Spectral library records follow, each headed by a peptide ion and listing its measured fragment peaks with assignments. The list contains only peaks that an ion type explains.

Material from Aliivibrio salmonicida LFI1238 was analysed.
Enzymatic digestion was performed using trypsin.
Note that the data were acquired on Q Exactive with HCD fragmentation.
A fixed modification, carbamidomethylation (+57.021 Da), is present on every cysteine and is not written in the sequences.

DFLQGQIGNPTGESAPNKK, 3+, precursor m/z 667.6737
143.12 = 3 int IG-CO;
147.11 = 6 y1;
171.11 = 10 int IG;
172.07 = 3 int GN;
186.09 = 23 int QG;
199.11 = 4 int PT;
212.10 = 6 int NP;
214.16 = 3 int LQ-CO;
235.11 = 100 a2;
242.15 = 17 int LQ;
245.09 = 3 b2-H2O;
263.10 = 68 b2;
275.21 = 5 y2;
285.16 = 7 int IGN;
299.17 = 8 int LQG;
314.15 = 10 int QGQ;
340.20 = 13 int PNK;
376.19 = 12 b3;
382.21 = 5 int IGNP;
385.17 = 4 int PTGE;
427.23 = 4 int LQGQ;
486.30 = 28 y4;
514.77 = 18 y10++;
557.34 = 5 y5;
600.30 = 8 y12++;
644.37 = 11 y6;
656.85 = 6 y13++;
712.36 = 3 y14-NH3++;
749.39 = 15 y15++;
804.41 = 5 y16-H2O++;
804.90 = 10 y16-NH3++;
813.41 = 6 y16++;
830.44 = 20 y8;
931.48 = 8 y9;
1010.53 = 5 y10-H2O;
1028.54 = 36 y10;
1142.58 = 4 y11;
1182.58 = 3 y12-NH3;
1199.60 = 16 y12;
1312.69 = 5 y13
Confidence in the match: firm, 99%